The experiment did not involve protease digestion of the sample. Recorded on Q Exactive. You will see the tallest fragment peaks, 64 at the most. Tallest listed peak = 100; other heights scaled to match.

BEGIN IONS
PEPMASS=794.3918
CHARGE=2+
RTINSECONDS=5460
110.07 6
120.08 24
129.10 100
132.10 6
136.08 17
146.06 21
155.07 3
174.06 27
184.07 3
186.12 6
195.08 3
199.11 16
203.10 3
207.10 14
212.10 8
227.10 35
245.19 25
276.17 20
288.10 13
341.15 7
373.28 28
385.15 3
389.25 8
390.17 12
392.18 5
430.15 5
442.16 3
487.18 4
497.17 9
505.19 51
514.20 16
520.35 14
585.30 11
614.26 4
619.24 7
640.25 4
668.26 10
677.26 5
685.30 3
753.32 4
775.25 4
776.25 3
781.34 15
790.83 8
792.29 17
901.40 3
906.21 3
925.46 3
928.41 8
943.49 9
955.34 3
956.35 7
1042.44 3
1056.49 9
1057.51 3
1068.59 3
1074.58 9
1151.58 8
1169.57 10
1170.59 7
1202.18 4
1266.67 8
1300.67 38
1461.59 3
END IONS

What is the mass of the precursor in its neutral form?
From (m/z − 1.00728) × 2 we get 1586.769 Da.

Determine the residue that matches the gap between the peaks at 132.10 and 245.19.
The distance between the peaks is 113.09, which fits the residue mass of leucine or isoleucine (L/I), 113.08.

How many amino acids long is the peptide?
A total of 12 residues.

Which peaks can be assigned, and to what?
| m/z | ion |
|---|---|
| 132.10 | y1 |
| 245.19 | y2 |
| 373.28 | y3 |
| 520.35 | y4 |
| 1074.58 | y8 |
| 1300.67 | y10 |
| 174.06 | b1 |
| 288.10 | b2 |
| 385.15 | b3 |
| 514.20 | b4 |
| 677.26 | b5 |
| 792.29 | b6 |
| 955.34 | b7 |
| 497.17 | b4-NH3 |
| 775.25 | b6-NH3 |
| 146.06 | a1 |
| 341.15 | internal-NPE |
| 389.25 | internal-LFK |
| 390.17 | internal-PEY |
| 392.18 | internal-DYL |
| 442.16 | internal-YDY |
| 505.19 | internal-PEYD |
| 668.26 | internal-PEYDY |
| 781.34 | internal-PEYDYL |
| 120.08 | Imm-F |
| 136.08 | Imm-Y |

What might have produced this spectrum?
1. [+42.0106]-MNPEYDYLFKLL (confidence 99%)

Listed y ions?
y1, y2, y3, y4, y8 and y10.

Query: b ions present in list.
b1, b2, b3, b4, b5, b6 and b7.

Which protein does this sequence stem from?
Ras-related protein Rab-1A (Rab1a, P62821), residues 4 to 15; the same sequence is also encoded elsewhere (other genes: 1).